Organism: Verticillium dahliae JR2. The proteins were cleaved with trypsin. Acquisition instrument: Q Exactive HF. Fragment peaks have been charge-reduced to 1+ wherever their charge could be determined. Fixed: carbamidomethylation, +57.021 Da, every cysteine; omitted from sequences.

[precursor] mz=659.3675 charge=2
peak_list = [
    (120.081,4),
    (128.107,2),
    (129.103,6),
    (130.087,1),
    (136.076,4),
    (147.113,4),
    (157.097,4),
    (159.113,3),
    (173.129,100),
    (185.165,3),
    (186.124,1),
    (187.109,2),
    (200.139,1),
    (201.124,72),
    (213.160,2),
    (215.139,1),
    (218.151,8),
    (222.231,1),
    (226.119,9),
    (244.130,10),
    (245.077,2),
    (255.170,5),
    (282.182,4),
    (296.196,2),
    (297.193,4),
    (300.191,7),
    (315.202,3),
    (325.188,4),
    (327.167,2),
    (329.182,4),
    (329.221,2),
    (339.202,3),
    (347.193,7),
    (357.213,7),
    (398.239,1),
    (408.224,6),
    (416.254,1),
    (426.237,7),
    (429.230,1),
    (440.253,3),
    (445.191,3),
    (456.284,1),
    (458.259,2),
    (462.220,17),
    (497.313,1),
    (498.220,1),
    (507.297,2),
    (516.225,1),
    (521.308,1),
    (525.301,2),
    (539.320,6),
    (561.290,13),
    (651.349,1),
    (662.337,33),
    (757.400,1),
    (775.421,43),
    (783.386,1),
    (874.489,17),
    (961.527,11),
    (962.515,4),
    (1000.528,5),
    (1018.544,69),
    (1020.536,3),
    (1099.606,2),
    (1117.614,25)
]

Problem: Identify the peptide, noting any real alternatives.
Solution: SLVGSVLTVDEAK 99%

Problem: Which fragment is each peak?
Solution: 129.103 is y1-H2O | 130.087 is y1-NH3 | 147.113 is y1 | 157.097 is int. VG | 159.113 is int. SV-CO | 173.129 is a2 | 185.165 is int. LV-CO | 187.109 is int. SV | 200.139 is y2-H2O | 201.124 is b2 | 213.160 is int. LV | 215.139 is int. LT | 218.151 is y2 | 226.119 is int. VGS-H2O | 244.130 is int. VGS | 245.077 is int. DE | 282.182 is b3-H2O | 300.191 is b3 | 329.182 is y3-H2O | 329.221 is a4 | 339.202 is b4-H2O | 347.193 is y3 | 357.213 is b4 | 426.237 is b5-H2O | 429.230 is y8-NH3++ | 445.191 is y4-NH3 | 462.220 is y4 | 525.301 is b6-H2O | 561.290 is y5 | 662.337 is y6 | 775.421 is y7 | 874.489 is y8 | 961.527 is y9 | 1000.528 is y10-H2O | 1018.544 is y10 | 1099.606 is y11-H2O | 1117.614 is y11

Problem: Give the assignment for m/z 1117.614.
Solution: m/z 1117.614 is due to y11, that is, the last 11 residues (VGSVLTVDEAK), charge 1+.

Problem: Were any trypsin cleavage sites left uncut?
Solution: No, none.